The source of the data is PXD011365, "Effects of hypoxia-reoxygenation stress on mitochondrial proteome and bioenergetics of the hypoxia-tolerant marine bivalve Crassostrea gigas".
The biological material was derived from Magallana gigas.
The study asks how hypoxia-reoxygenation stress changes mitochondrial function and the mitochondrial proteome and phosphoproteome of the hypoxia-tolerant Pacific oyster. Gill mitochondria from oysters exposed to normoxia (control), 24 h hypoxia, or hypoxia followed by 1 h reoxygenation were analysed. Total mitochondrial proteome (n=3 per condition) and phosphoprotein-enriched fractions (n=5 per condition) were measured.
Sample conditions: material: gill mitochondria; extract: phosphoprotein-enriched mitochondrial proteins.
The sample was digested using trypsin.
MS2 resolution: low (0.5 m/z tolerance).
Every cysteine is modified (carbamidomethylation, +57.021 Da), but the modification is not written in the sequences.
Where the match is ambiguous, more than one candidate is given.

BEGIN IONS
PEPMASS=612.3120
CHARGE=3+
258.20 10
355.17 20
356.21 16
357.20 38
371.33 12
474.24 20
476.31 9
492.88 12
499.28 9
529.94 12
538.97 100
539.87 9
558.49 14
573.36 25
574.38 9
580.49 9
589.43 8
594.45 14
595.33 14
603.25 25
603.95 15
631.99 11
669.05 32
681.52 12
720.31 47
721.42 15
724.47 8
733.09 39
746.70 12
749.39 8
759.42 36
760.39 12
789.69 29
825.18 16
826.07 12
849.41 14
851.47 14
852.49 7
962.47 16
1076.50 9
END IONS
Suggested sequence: DAALQLM(ox)PQMFVDALR
Estimated probability: 99%
Modified residues: oxidation on M7 | Calculated mass: 1833.9117 Da | Mass error: +1.3 ppm | Matched intensity: 67% | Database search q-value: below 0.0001 | Neutral mass: 1833.914 Da
Marked peaks:
y4	474.24
y5	573.36
y6	720.31
y7	851.47
y9	1076.50
y9^2	538.97
y11^2	669.05
y12^2	733.09
y13^2	789.69
y14^2	825.18
b3	258.20
b5	499.28
b7	759.42
b9^2	492.88
b10^2	558.49
b11^2	631.99
b12^2	681.52
y8-17	962.47
y9-18^2	529.94
y5 iso1	574.38
y6 iso1	721.42
b7 iso1	760.39
y7 iso1	852.49